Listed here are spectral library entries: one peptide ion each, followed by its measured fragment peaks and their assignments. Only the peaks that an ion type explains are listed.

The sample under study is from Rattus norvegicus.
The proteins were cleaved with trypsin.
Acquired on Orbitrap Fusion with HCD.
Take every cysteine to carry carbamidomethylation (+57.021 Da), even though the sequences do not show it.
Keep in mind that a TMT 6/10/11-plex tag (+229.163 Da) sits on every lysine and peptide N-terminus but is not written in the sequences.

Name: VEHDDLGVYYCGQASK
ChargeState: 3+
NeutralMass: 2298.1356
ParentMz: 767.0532
msms:
  136.076: 26  # immonium Y
  230.170: 100  # whole tag
  298.174: 13  # b3++
  301.244: 8  # a1
  329.239: 9  # b1
  355.688: 22  # b4++
  376.276: 37  # y1
  404.196: 10  # b5-H2O++
  413.201: 74  # b5++
  458.281: 19  # b2
  463.308: 20  # y2
  469.743: 7  # b6++
  498.254: 48  # b7++
  534.345: 25  # y3
  595.341: 10  # b3
  710.366: 5  # b4
  719.424: 11  # y5
  825.394: 16  # b5
  995.498: 10  # b7
Estimated confidence: 0.99

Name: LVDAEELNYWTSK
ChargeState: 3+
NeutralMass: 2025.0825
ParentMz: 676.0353
msms:
  136.076: 32  # immonium Y
  159.092: 36  # immonium W
  228.134: 6  # int. LN
  230.170: 32  # whole tag
  241.082: 4  # int. EE-H2O
  250.119: 8  # int. NY-CO
  259.093: 4  # int. EE
  278.114: 3  # int. NY
  315.260: 7  # a1
  343.255: 18  # b1
  376.277: 28  # y1
  442.323: 16  # b2
  463.308: 55  # y2
  546.346: 5  # y3-H2O
  557.350: 57  # b3
  564.356: 89  # y3
  628.387: 38  # b4
  729.435: 12  # a5
  732.425: 4  # y4-H2O
  750.435: 35  # y4
  757.430: 65  # b5
  858.477: 17  # a6
  868.462: 4  # b6-H2O
  886.472: 100  # b6
  913.498: 7  # y5
  971.562: 4  # a7
  999.556: 21  # b7
  1027.542: 4  # y6
  1085.603: 4  # a8
  1113.598: 23  # b8
  1276.662: 3  # b9
Estimated confidence: 0.99